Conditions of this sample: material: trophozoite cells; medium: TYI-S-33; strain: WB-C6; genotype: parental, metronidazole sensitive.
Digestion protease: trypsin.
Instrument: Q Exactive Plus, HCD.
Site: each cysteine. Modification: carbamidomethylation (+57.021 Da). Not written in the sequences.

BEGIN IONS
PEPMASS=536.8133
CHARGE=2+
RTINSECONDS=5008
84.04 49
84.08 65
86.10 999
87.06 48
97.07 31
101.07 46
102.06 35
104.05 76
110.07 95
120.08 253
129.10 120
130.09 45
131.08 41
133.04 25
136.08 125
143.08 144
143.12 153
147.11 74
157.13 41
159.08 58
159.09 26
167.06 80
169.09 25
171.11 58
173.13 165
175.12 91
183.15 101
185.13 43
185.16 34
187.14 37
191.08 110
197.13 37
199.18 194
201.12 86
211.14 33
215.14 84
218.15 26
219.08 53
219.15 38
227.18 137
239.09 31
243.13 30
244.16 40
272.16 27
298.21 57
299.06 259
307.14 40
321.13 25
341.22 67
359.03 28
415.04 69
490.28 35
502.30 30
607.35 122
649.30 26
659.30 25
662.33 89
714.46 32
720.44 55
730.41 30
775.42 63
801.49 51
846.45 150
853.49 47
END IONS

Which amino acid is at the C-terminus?
Arginine, R.

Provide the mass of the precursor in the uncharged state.
From (m/z − 1.00728) × 2 we get 1071.612 Da.

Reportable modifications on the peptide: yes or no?
No reportable modification.

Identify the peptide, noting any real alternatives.
ILALGDLMAR
Conf.: confident, 99%
Other candidates: none close

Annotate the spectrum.
86.10: imm. L/I
199.18: a_2
846.45: y_8
227.18: b_2
175.12: y_1
662.33: y_6
104.05: imm. M
775.42: y_7
298.21: b_3
490.28: y_4

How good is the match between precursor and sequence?
The m/z should be 536.8128 in theory, so the error is +0.9 ppm.

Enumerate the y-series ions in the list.
y1, y4, y6, y7 and y8.

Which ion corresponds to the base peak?
m/z 86.10: imm. L/I, the immonium ion of leucine or isoleucine.

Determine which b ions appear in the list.
b2 and b3.